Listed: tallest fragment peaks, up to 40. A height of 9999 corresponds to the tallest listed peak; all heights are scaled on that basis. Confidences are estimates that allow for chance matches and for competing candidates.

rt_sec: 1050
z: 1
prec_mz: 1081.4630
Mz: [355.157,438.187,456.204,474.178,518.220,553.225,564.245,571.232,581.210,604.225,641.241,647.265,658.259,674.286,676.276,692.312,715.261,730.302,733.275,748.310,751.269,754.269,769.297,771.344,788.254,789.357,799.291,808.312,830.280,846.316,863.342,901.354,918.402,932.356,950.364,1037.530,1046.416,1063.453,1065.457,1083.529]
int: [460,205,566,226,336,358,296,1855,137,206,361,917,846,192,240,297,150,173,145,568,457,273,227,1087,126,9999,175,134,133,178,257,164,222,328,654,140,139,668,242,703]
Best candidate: YEPQETDSL 0.99
Chemical formula: C46H68N10O20
Error: -5.0 ppm
Share of listed intensity explained: 81%
Protein match: Periplakin (PPL, O60437)
Taxon: Homo sapiens
Measured neutral mass: 1080.456 Da
Stretches of unproven order: none
Ion assignments:
m/z 564.25: y_5
m/z 692.31: y_6
m/z 789.36: y_7
m/z 918.40: y_8
m/z 518.22: b_4
m/z 647.27: b_5
m/z 748.31: b_6
m/z 863.34: b_7
m/z 950.36: b_8
m/z 674.29: y_6-18
m/z 771.34: y_7-18
m/z 730.30: b_6-18
m/z 846.32: b_7-17
m/z 932.36: b_8-18
m/z 1063.45: prec-18
m/z 355.16: internal EPQ
m/z 456.20: internal PQET
m/z 474.18: internal QETD
m/z 571.23: internal PQETD
m/z 658.26: internal PQETDS

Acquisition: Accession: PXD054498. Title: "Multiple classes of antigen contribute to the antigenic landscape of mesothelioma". The sample material stems from Homo sapiens. The experiment did not involve protease digestion of the sample. Spectrometer: Bruker Daltonics timsTOF series.